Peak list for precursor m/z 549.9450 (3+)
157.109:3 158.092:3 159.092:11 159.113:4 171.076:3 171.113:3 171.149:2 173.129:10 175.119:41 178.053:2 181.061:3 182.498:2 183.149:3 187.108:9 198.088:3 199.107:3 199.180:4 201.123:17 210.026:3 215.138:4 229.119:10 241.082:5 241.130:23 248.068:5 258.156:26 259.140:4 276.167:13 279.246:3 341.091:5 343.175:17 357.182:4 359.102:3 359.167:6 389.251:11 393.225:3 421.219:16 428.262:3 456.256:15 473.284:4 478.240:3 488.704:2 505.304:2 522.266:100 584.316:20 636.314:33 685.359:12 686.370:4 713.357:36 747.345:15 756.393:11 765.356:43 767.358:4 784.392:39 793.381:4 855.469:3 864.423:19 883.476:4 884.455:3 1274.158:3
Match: ARDIQEAVESC[Carbamidomethyl]LTR
Confidence: firm, 99%
Competing matches: none
Modified residues: carbamidomethylation on C11
Calculated mass: 1646.8046 Da
Protein: Transmembrane and coiled-coil domains protein 2 (Tmcc2, Q80W04)
Position in protein: 599-612
Organism: Mus musculus
Observed mass: 1646.813 Da
Stretches of unproven order: A1-D3, S10-C11
Identified fragments: y_6 765.356, y_1 175.119, b_7 784.392, b_6 713.357, y_5 636.314, y_2-H2O 258.156, b_5 584.316, y_7 864.423, int(DI-CO) 201.123, b_3 343.175, b_4 456.256, y_6-H2O 747.345, y_2 276.167, a_6 685.359, y_3 389.251, int(DI) 229.119, int(SC[Carbamidomethyl]) 248.068, y_2-NH3 259.140, b_8 883.476, int(LT) 215.138, b_6²⁺ 357.182, a_4 428.262, y_1-NH3 158.092, y_1-H2O 157.109, int(AV) 171.113, a_8 855.469

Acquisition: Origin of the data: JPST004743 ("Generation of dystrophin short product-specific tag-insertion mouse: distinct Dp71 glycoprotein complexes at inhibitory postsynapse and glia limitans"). Organism of origin: Mus musculus. The digest was prepared with trypsin. Note that the data were acquired on Q Exactive with HCD fragmentation.